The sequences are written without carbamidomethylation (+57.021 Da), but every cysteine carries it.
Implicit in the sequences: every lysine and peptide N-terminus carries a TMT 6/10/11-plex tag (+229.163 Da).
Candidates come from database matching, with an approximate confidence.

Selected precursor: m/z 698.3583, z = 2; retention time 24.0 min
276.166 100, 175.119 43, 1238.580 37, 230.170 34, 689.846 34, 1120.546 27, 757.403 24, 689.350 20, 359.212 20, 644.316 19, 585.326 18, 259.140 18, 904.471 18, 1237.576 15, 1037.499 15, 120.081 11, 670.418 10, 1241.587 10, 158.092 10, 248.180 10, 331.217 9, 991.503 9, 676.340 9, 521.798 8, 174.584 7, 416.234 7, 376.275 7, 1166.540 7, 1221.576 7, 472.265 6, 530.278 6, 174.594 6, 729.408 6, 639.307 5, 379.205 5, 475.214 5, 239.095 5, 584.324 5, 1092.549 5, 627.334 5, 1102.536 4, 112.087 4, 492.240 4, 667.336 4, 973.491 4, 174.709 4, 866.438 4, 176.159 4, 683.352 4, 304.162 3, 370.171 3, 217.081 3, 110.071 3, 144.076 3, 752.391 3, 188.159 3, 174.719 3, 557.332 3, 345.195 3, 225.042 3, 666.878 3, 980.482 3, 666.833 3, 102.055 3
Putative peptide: EGNNLFSETR (secure)
Modifications: only the fixed ones | Backbone bonds with an ion: 9 of 9 | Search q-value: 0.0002 | Source protein: Flagellar hook protein FlgE (DQK91_02065, A0A6P1ZQF5) | Stretches of unproven order: none
Annotated peaks: 102.055 = Imm-E, 112.087 = Imm-R-17, 120.081 = Imm-F, 158.092 = y1-17, 175.119 = y1, 217.081 = internal SE, 230.170 = intact tag, 259.140 = y2-17, 276.166 = y2, 331.217 = a1, 359.212 = b1, 416.234 = b2, 475.214 = y4-17, 492.240 = y4, 530.278 = b3, 639.307 = y5, 644.316 = b4, 689.350 = precursor-18^2+, 689.846 = precursor-17^2+, 729.408 = a5, 752.391 = y6, 757.403 = b5, 866.438 = y7, 904.471 = b6, 973.491 = b7-18, 980.482 = y8, 991.503 = b7, 1037.499 = y9, 1092.549 = a8, 1102.536 = b8-18, 1120.546 = b8

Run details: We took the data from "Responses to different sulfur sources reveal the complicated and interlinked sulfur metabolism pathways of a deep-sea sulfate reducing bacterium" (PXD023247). The sample originates from Oceanidesulfovibrio marinus. The sample: run type: fraction series; strain: CS1; material: cells. The protease used was trypsin. Fragmentation: HCD; instrument: Q Exactive Plus.